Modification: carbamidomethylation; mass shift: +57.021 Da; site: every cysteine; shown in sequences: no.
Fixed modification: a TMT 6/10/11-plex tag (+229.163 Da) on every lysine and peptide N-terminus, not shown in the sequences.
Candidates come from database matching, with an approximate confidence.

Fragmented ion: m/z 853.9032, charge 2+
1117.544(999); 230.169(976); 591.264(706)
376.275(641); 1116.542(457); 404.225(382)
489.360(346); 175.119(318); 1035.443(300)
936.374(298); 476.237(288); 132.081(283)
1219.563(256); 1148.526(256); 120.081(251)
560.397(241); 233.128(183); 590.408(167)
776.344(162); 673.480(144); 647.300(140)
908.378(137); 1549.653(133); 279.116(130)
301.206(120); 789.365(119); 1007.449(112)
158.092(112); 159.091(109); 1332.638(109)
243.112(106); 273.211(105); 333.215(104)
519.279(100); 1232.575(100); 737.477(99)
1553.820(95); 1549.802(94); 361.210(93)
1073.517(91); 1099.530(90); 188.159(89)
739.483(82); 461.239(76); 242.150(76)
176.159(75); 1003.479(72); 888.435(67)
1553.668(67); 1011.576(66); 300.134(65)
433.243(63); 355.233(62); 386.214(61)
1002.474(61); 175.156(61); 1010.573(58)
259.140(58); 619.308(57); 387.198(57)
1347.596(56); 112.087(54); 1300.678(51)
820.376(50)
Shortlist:
1) MDDPTVNWDQTR - 99%
PTMs: only the fixed ones
Chemical formula: C69[13C]4H112N19[15N]O25S
Calculated monoisotopic mass: 1705.7933 Da
Error: -0.8 ppm
Intensity explained: 36%
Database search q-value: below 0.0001
Protein match: Elongation factor 1 alpha-like factor (eRF3, P91944)
Species: Drosophila melanogaster
Observed mass: 1705.792 Da
Marked peaks: 175.119 = y1; 404.225 = y3; 1116.542 = y9; 361.210 = b1; 476.237 = b2; 591.264 = b3; 789.365 = b5; 888.435 = b6; 1002.474 = b7; 158.092 = y1-NH3; 259.140 = y2-NH3; 386.214 = y3-H2O; 387.198 = y3-NH3; 333.215 = a1; 112.087 = imm R-NH3; 159.091 = imm W; 230.169 = intact tag; 1003.479 = b7 13C

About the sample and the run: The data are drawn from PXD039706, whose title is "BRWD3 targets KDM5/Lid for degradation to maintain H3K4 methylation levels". Sampled organism(s): Drosophila melanogaster. Protein digestion was performed with trypsin. For these measurements the instrument was Orbitrap Fusion and fragmentation was done by HCD.